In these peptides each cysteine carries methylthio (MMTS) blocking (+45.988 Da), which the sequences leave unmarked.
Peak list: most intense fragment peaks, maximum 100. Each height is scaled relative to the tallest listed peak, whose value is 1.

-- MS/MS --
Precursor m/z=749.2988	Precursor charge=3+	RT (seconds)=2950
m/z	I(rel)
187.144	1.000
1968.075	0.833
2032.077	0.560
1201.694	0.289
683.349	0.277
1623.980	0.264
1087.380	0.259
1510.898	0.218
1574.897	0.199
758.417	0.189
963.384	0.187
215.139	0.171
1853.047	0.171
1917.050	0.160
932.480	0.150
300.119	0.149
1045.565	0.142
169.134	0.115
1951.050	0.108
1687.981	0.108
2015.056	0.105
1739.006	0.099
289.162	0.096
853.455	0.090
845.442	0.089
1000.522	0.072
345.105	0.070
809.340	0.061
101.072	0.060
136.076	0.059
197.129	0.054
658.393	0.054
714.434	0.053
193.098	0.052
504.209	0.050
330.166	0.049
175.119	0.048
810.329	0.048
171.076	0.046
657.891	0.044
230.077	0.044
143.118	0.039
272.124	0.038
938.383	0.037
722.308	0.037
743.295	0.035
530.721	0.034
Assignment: GYIGTHCGQPVCESGCLNGGR
Estimated confidence: 0.90
Not ruled out: -
Modifications: only the fixed ones
Precursor mass error: +3.6 ppm
Matched intensity: 14%
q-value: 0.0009
From protein: Fibrillin-1 (Fbn1, Q61554)
Species: Mus musculus
Observed mass: 2244.875 Da
Order taken from the database: G1-Q9, G15-N18
What each peak is:
101.072 → imm Q
136.076 → imm Y
175.119 → y1
193.098 → a2
289.162 → y3
530.721 → b10(2+)
722.308 → y7
743.295 → p-H2O(3+)
809.340 → y8
938.383 → y9
963.384 → b9
1087.380 → y10

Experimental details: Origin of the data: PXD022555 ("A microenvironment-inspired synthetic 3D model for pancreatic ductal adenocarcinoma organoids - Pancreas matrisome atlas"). Taxonomy: Mus musculus. ECM proteins solubilised in urea/SDS, reduced (TCEP), alkylated (MMTS), deglycosylated (PNGaseF), S-Trap trypsin digestion, C18 desalting; nano-LC C18 70 min gradient, Q Exactive HF-X data-dependent MS2, label-free quantification, repeated injections. The sample: strain: C57BL/6; material: pancreas; health: normal; extract: extracellular matrix proteins. Digest: trypsin. Data acquired on Q Exactive HF-X.